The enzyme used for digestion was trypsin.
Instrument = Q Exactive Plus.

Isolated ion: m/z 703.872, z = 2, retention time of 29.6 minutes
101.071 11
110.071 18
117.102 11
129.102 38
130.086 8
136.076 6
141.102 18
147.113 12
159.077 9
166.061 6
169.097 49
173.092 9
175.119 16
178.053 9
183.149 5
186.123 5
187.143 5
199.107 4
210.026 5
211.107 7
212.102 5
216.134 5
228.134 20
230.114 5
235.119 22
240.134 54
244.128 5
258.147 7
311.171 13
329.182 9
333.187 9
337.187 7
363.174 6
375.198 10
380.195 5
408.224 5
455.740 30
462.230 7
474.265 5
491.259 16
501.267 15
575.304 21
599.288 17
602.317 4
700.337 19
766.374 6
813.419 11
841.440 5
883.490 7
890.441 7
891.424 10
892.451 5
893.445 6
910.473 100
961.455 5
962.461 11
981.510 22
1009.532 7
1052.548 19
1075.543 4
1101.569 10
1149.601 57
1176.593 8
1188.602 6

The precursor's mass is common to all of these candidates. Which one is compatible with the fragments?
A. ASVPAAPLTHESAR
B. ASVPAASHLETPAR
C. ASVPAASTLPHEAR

Answer: A
Matching the b and y ions to the spectrum gives 15 for A, 10 for B and 11 for C.

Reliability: 0.99
Fragment matches:
m/z 110.07: H immonium
m/z 141.10: int PA-CO
m/z 159.08: b2
m/z 169.10: int PA
m/z 175.12: y1
m/z 240.13: b3-H2O
m/z 258.15: b3
m/z 333.19: y3
m/z 337.19: b4-H2O
m/z 408.22: b5-H2O
m/z 455.74: y8^2
m/z 462.23: y4
m/z 491.26: y9^2
m/z 575.30: y11^2
m/z 599.29: y5
m/z 700.34: y6
m/z 813.42: y7
m/z 893.45: y8-NH3
m/z 910.47: y8
m/z 981.51: y9
m/z 1052.55: y10
m/z 1149.60: y11
Likely also present: PHQYPALTPEQK/2 at m/z 704.86, with y1 147.11, b2 235.12, b3 363.17, y4 501.27, y5 602.32, y8 883.49